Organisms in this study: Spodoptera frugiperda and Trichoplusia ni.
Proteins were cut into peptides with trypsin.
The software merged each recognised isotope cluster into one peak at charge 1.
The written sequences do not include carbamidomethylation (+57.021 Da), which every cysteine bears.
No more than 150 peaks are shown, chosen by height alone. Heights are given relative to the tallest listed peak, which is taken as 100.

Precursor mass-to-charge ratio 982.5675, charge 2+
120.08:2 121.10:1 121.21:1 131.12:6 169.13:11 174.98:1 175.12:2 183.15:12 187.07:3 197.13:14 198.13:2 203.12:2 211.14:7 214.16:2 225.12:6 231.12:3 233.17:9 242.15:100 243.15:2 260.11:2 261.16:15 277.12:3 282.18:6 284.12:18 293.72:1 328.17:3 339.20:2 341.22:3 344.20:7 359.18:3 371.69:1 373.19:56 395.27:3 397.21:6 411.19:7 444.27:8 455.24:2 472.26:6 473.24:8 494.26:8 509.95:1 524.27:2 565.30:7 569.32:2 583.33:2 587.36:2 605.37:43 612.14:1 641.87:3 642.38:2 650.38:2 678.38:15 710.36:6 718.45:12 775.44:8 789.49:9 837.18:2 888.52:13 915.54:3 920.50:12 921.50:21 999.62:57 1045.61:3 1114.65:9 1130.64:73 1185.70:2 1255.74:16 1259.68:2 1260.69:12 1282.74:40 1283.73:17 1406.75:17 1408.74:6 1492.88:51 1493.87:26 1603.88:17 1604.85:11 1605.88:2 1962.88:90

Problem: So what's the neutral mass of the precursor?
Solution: 1963.120 Da, from (m/z − 1.00728) × 2.

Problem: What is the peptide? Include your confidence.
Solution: LQMVPIPADPLALPFTLK
How sure: 99%

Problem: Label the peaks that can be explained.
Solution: 120.08: F immonium; 169.13: int VP-CO; 183.15: int PI-CO; 187.07: int AD; 197.13: int VP; 198.13: int VP 13C; 203.12: int MV-CO; 211.14: int PI; 214.16: a2; 225.12: b2-NH3; 231.12: int MV; 242.15: b2; 243.15: b2 13C; 260.11: int QM; 282.18: int IPA; 284.12: int PAD; 328.17: int MVP; 359.18: int QMV; 373.19: b3; 395.27: int PLAL; 397.21: int IPAD; 444.27: a4; 455.24: b4-NH3; 472.26: b4; 494.26: int PIPAD; 565.30: int PADPLA; 569.32: b5; 587.36: y5-H2O; 605.37: y5; 641.87: y12++; 718.45: y6; 789.49: y7; 999.62: y9; 1114.65: y10; 1185.70: y11; 1282.74: y12; 1492.88: y14; 1603.88: b15